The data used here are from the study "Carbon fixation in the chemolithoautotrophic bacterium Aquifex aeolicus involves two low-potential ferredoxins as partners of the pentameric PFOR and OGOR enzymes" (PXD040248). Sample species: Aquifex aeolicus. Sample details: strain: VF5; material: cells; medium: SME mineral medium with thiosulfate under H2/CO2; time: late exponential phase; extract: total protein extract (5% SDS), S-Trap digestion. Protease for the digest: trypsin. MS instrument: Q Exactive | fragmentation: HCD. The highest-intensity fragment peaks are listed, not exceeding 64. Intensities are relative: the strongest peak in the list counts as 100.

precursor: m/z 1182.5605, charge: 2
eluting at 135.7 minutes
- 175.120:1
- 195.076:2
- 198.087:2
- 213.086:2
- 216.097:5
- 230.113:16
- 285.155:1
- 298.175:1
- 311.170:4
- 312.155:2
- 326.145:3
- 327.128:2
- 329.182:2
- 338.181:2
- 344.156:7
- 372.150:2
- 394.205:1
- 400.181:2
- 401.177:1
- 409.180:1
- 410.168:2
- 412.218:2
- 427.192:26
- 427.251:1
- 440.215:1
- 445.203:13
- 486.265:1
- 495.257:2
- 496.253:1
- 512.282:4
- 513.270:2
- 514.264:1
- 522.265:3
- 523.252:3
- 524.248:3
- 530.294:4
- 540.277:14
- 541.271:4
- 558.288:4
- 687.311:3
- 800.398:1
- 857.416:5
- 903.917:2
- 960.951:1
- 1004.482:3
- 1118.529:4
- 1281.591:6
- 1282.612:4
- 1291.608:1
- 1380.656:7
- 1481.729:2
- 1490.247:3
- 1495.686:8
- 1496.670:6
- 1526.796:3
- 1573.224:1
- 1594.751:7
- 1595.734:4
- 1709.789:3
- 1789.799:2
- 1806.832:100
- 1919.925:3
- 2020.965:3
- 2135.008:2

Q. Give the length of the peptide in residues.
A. 20 residues in total.

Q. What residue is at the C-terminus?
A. R (arginine).

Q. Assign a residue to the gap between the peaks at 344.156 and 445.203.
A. Between the peaks lies a gap of 101.047, matching threonine (T), for which the residue mass is 101.048.

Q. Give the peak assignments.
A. 175.120: y1, 338.181: y2, 524.248: y4, 687.311: y5, 800.398: y6, 857.416: y7, 1004.482: y8, 1118.529: y9, 1281.591: y10, 1380.656: y11, 1495.686: y12, 1594.751: y13, 1709.789: y14, 1806.832: y15, 903.917: y15²⁺, 1919.925: y16, 2020.965: y17, 2135.008: y18, 230.113: b2, 344.156: b3, 445.203: b4, 558.288: b5, 1789.799: y15-NH3, 213.086: b2-NH3, 326.145: b3-H2O, 327.128: b3-NH3, 427.192: b4-H2O, 540.277: b5-H2O, 530.294: a5, 198.087: internal NT-H2O, 216.097: internal NT, 311.170: internal NTI-H2O, 312.155: internal PDV, 329.182: internal NTI

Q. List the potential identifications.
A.
#1 TQNTIPDVDVYNFGLYGEYR - almost certain, 99%

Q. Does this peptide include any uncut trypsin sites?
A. Zero.